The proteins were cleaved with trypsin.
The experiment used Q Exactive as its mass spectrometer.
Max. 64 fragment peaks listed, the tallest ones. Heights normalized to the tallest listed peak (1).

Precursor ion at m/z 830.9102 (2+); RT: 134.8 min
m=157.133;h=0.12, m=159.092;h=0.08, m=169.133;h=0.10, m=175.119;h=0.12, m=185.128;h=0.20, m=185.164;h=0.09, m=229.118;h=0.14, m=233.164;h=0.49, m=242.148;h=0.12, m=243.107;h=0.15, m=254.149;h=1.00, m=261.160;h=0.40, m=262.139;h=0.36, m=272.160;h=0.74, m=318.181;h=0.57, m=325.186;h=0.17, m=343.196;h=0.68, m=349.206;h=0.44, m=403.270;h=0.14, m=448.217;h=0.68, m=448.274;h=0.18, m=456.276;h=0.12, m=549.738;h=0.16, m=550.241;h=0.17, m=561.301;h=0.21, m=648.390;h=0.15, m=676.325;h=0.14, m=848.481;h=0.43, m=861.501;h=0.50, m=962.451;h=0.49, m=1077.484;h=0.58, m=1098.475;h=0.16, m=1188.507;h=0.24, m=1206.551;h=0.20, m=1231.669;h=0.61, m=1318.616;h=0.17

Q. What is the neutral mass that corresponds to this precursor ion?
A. Mass (neutral) 1659.806 Da, computed as (m/z − 1.00728) × 2.

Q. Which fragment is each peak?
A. 262.139 (y2 +DK), 448.217 (y3 +W), 561.301 (y4 +I), 676.325 (y5 +D), 962.451 (y8 +ASQ), 1077.484 (y9 +D), 1318.616 (y11 +LQ), 272.160 (b3 +GTI), 343.196 (b4 +A), 456.276 (b5 +L), 1188.507 (y10-NH3), 254.149 (b3-H2O), 325.186 (b4-H2O), 157.133 (int. IA-CO), 185.128 (int. IA), 229.118 (int. DI), 242.148 (int. LQ), 159.092 (Imm-W)

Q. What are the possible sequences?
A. GTIALQDASQDIWDK (99%)
Apparently also in the isolation window: FLGINQQGGVSIVTTK (2+, m/z 831.46): 261.160 (b2), 318.181 (b3), 349.206 (y3), 448.274 (y4), 648.390 (y6), 861.501 (y9)